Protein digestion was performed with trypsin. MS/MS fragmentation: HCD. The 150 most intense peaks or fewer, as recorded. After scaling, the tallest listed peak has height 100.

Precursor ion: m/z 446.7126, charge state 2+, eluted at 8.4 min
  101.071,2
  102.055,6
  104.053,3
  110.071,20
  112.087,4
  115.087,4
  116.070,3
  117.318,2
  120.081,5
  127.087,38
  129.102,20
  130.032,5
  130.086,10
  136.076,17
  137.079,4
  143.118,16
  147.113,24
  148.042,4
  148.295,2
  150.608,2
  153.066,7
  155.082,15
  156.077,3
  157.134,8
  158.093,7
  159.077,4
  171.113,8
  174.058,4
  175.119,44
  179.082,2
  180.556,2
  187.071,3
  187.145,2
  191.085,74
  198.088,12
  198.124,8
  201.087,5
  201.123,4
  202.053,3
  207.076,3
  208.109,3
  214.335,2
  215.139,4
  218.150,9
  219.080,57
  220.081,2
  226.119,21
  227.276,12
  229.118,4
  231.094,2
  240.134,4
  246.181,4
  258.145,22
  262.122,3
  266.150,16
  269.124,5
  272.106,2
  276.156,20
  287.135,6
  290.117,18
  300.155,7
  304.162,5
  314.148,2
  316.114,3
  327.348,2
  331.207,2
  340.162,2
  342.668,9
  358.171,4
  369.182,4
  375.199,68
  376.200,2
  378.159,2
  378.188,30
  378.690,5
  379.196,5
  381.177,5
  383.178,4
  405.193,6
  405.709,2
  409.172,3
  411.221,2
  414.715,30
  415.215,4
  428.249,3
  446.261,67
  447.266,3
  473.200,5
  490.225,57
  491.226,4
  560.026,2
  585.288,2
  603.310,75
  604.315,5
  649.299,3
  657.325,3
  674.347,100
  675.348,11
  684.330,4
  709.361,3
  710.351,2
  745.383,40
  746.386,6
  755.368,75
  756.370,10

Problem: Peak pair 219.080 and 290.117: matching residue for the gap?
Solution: For a gap of 71.037, the match is alanine (A), with residue mass 71.037.

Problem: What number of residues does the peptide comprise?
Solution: 8 residues.

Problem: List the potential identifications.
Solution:
- M(+15.99)AALDAER, 99%

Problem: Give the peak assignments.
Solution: 674.347 [y6]; 603.310 [y5]; 191.085 [a2]; 375.199 [y3]; 219.080 [b2]; 490.225 [y4]; 175.119 [y1]; 745.383 [y7]; 414.715 [precursor-CH4SO++]; 226.119 [b3-CH4SO]; 290.117 [b3]; 155.082 [b2-CH4SO]; 675.348 [y6 isotope]; 158.093 [y1-NH3]; 300.155 [ALD internal]; 287.135 [y2-NH3]; 102.055 [imm E]; 746.386 [y7 isotope]; 604.315 [y5 isotope]; 304.162 [y2]; 201.087 [AE internal]; 473.200 [y4-NH3]; 415.215 [precursor-CH4SO++ isotope]; 112.087 [imm R-NH3]; 229.118 [LD internal]; 358.171 [y3-NH3]; 491.226 [y4 isotope]; 201.123 [LD-CO internal]; 159.077 [DA-CO internal]; 187.071 [DA internal]; 657.325 [y6-NH3]; 262.122 [a3]; 104.053 [imm M]; 316.114 [DAE internal]; 272.106 [b3-H2O]; 376.200 [y3 isotope]; 220.081 [b2 isotope]

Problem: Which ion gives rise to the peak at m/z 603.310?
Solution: Assignment for m/z 603.310: y5, i.e. the last 5 residues (LDAER), charge 1+.